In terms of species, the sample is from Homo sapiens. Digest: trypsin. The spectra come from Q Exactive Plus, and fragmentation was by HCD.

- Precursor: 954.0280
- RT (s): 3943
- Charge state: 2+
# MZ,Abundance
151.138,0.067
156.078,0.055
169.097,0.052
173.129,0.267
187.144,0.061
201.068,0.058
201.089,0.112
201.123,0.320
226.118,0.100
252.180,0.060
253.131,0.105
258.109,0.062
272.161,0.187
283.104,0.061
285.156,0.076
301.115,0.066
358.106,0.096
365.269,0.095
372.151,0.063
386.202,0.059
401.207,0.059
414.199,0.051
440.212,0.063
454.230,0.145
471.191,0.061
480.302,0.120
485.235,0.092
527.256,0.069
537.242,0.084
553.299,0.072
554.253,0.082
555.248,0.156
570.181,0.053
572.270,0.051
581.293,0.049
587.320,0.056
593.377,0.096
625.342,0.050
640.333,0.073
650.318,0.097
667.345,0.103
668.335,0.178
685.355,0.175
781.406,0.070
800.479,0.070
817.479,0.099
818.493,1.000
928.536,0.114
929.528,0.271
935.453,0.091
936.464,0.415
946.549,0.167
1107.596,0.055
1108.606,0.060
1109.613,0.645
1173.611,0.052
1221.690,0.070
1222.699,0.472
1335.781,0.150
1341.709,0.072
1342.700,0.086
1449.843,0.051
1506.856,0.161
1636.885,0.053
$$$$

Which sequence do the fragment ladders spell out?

The precursor ion at m/z 954.0280 carries charge 2+, so its neutral mass is 1906.041 Da.

The y ladder begins at 19.018 (water plus a proton) and is read from the C-terminus:
y1 151.138: +132.120 = K(+4.03)
y3 365.269: +214.131 = maybe L/I + T; order not shown
y4 480.302: +115.033 = D
y5 593.377: +113.075 = L/I
y7 818.493: +225.116 = maybe P + Q; order not shown
y8 946.549: +128.056 = Q
y9 1109.613: +163.064 = Y
y10 1222.699: +113.086 = L/I
y11 1335.781: +113.082 = L/I
y12 1449.843: +114.062 = N
y13 1506.856: +57.013 = G
Remaining mass between the last y ion and MH+: 400.19 = a gap of unknown composition

Reading from the N-terminal end, the b series starts at a proton (1.007):
b2 201.123: +200.116 = maybe L/I + S, or T + V; order not shown
b3 272.161: +71.038 = A
b4 401.207: +129.046 = E
b6 572.270: +171.063 = maybe G + N; order not shown
b7 685.355: +113.085 = L/I

What the steps support is [200.116 Da]AEGNLLYQ[225.116 Da]LD[214.131 Da]K[+4.0251]; they leave the rest open. Leu and Ile weigh the same, so both are written L.

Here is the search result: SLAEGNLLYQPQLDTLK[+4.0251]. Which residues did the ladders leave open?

- SL: calculated 200.116, observed 200.116
- PQ: calculated 225.111, observed 225.116
- TL: calculated 214.132, observed 214.131
Calculated mass 1906.035 Da; observed 1906.041 Da.

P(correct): 0.99
Identified fragments: 151.138 y1, 173.129 a2, 201.089 AE internal, 201.123 b2, 226.118 QP internal, 258.109 AEG internal, 272.161 b3, 283.104 EGN-18 internal, 285.156 GNL internal, 301.115 EGN internal, 365.269 y3, 372.151 AEGN internal, 401.207 b4, 414.199 EGNL internal, 440.212 b5-18, 454.230 PQLD internal, 480.302 y4, 554.253 b6-18, 555.248 b6-17, 572.270 b6, 593.377 y5, 667.345 b7-18, 668.335 b7-17, 685.355 b7, 781.406 b8-17, 800.479 y7-18, 818.493 y7, 928.536 y8-18, 929.528 y8-17, 946.549 y8, 1109.613 y9, 1222.699 y10, 1335.781 y11, 1449.843 y12, 1506.856 y13